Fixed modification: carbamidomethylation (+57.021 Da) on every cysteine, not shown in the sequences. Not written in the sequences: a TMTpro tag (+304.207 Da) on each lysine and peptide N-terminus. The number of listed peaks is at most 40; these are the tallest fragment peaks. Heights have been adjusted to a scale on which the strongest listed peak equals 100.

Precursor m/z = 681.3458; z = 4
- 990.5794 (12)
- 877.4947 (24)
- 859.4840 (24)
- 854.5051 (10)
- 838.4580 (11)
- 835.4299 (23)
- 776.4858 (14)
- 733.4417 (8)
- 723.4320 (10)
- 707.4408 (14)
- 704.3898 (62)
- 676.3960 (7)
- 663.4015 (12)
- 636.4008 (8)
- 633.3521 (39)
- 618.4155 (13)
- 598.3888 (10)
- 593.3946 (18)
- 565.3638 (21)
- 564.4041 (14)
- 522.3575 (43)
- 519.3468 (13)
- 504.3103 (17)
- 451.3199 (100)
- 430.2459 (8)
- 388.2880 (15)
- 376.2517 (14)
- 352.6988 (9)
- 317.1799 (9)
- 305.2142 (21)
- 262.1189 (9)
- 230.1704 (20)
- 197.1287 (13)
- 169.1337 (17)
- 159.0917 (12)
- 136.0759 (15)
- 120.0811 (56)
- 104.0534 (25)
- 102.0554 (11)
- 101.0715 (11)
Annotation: 101.07 = immonium Q, 102.06 = immonium E, 104.05 = immonium M, 120.08 = immonium F, 169.13 = int PV-CO, 197.13 = int PV, 262.12 = int FN, 305.21 = whole tag, 376.25 = b1, 451.32 = y1, 504.31 = b2, 522.36 = y2, 593.39 = y3, 633.35 = b3, 676.40 = a4, 704.39 = b4, 707.44 = y4, 835.43 = b5, 854.51 = y5
Proposed sequence: AQEAMQSSGFDSEPVFNAAK [near certain, 99%]
Elemental formula: C106[13C]14H186N26[15N]4O39S
Calculated mass: 2721.3565 Da
Share of listed intensity explained: 64%
Backbone bonds with an ion: 10 of 19
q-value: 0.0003
Observed mass: 2721.354 Da
Residues the ladder does not order: Q6-V15
Another precursor seems to contribute: TIVDGSLVIDSANK (3+), giving 519.35 = b2, 565.36 = y2, 618.42 = b3, 636.40 = y3, 723.43 = y4, 733.44 = b4, 838.46 = y5, 877.49 = b6, 990.58 = b7

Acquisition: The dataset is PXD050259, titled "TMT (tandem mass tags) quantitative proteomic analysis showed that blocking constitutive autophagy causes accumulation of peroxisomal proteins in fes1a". The sample material stems from Arabidopsis thaliana. The study asks how autophagy contributes to acquired thermotolerance in Arabidopsis lacking the HSP70 co-chaperone FES1a. atg7 and atg7 fes1a seedlings were heat-acclimated, exposed to lethal heat stress and allowed to recover for 24 h, with unstressed seedlings as controls, in three biological replicates. Proteomes were compared by TMT quantitative proteomics. Sample details: material: seedlings; medium: MS solid medium. Cleavage enzyme: trypsin. Instrument and fragmentation method: Q Exactive HF, HCD.